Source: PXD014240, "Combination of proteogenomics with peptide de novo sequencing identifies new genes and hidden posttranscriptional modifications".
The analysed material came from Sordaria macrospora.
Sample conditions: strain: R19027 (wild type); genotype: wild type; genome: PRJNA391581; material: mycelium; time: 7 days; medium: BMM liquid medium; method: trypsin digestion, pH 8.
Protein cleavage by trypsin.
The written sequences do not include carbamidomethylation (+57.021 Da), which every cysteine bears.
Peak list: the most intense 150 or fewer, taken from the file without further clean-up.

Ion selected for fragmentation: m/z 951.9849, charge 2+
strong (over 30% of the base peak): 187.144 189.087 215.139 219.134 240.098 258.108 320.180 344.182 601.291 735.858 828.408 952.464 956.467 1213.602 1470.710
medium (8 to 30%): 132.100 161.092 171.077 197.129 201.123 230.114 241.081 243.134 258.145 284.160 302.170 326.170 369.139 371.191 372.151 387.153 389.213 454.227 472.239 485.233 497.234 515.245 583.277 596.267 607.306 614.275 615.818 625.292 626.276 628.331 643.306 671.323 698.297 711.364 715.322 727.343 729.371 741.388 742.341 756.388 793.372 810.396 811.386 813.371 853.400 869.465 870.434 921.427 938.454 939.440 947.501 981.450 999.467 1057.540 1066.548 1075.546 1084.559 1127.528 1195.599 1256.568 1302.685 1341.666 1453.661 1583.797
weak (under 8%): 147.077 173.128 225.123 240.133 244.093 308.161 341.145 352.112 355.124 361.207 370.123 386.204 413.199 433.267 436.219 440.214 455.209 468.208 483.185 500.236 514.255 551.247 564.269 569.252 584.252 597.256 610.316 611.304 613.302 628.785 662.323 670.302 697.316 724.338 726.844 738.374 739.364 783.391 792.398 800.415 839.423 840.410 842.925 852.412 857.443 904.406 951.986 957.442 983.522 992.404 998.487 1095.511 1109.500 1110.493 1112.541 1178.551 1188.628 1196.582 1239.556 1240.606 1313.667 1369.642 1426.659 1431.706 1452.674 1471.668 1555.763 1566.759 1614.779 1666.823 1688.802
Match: TLEQENLQKEQEITSL - 0.99
Formula: C80H135N21O32
Precursor mass error: -1.6 ppm
Explained intensity: 70%
Cleavages seen: 14 of 15
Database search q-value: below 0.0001
Protein's organism: Sordaria macrospora
Fragment matches: 132.100 is y1, 161.092 is int(TS-CO), 171.077 is int(TS-H2O), 187.144 is a2, 189.087 is int(TS), 197.129 is b2-H2O, 201.123 is y2-H2O, 215.139 is b2, 219.134 is y2, 225.123 is int(LE-H2O), 230.114 is int(EQ-CO), 240.098 is int(EQ-H2O), 240.133 is int(KE-H2O), 243.134 is int(LE), 244.093 is int(EN), 258.108 is int(EQ), 258.145 is int(KE), 302.170 is y3-H2O, 320.180 is y3, 326.170 is b3-H2O, 344.182 is b3, 369.139 is int(EQE-H2O), 371.191 is int(LEQ), 372.151 is int(QEN), 386.204 is int(QKE), 387.153 is int(EQE), 433.267 is y4, 454.227 is b4-H2O, 455.209 is b4-NH3, 472.239 is b4, 485.233 is int(QENL), 500.236 is int(LEQE), 515.245 is int(KEQE), 583.277 is b5-H2O, 584.252 is b5-NH3, 601.291 is b5, 607.306 is b10^2, 662.323 is b11-H2O^2, 697.316 is b6-H2O, 698.297 is b6-NH3, 715.322 is b6, 726.844 is b12-H2O^2, 727.343 is b12-NH3^2, 735.858 is b12^2, 783.391 is b13-H2O^2, 792.398 is b13^2, 800.415 is a7, 810.396 is b7-H2O, 811.386 is b7-NH3, 828.408 is b7, 842.925 is b14^2, 938.454 is b8-H2O, 939.440 is b8-NH3, 947.501 is y8, 951.986 is parent^2, 956.467 is b8, 1057.540 is y9-H2O, 1066.548 is b9-H2O, 1075.546 is y9, 1084.559 is b9, 1188.628 is y10, 1195.599 is b10-H2O, 1196.582 is b10-NH3, 1213.602 is b10, 1302.685 is y11, 1313.667 is a11, 1341.666 is b11, 1452.674 is b12-H2O, 1453.661 is b12-NH3, 1470.710 is b12, 1566.759 is b13-NH3, 1583.797 is b13, 1666.823 is b14-H2O